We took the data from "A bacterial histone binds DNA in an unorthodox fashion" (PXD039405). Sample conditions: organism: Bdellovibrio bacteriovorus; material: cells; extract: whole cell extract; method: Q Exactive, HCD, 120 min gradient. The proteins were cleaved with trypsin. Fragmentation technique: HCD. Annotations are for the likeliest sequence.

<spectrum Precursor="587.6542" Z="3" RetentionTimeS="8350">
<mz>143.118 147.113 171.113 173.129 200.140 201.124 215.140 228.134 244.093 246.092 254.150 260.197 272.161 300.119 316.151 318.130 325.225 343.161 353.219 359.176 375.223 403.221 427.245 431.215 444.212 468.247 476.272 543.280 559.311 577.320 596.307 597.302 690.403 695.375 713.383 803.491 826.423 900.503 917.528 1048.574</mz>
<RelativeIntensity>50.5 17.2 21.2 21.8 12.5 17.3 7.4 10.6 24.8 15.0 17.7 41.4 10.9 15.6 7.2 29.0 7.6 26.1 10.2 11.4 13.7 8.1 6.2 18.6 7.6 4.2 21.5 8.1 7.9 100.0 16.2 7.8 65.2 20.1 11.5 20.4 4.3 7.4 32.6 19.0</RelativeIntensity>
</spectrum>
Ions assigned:
- 147.113: y1
- 260.197: y2
- 375.223: y3
- 476.272: y4
- 577.320: y5
- 690.403: y6
- 803.491: y7
- 917.528: y8
- 1048.574: y9
- 171.113: b2
- 272.161: b3
- 713.383: b7
- 559.311: y5-H2O
- 900.503: y8-NH3
- 254.150: b3-H2O
- 353.219: b4-H2O
- 468.247: b5-H2O
- 596.307: b6-H2O
- 695.375: b7-H2O
- 143.118: a2
- 173.129: int(TV-CO)
- 200.140: int(QV-CO)
- 201.124: int(TV)
- 215.140: int(LT)
- 228.134: int(QV)
- 244.093: int(DQ)
- 246.092: int(MN)
- 300.119: int(TTD-H2O)
- 316.151: int(TVD)
- 318.130: int(TTD)
- 343.161: int(VDQ)
- 359.176: int(QVM)
- 431.215: int(ITTD)
- 444.212: int(TVDQ)
Potential peptides:
- GLTVDQVMNLITTDIK (prob. 99%)
Modifications: none | Formula: C76H133N19O26S | Error: +1.0 ppm | Explained intensity: 95% | Source protein: Threonine--tRNA ligase (thrS, Q6MML0) | Protein positions: 626-641 | Protein's organism: Bdellovibrio bacteriovorus | Residues the ladder does not order: G1-L2, V4-V7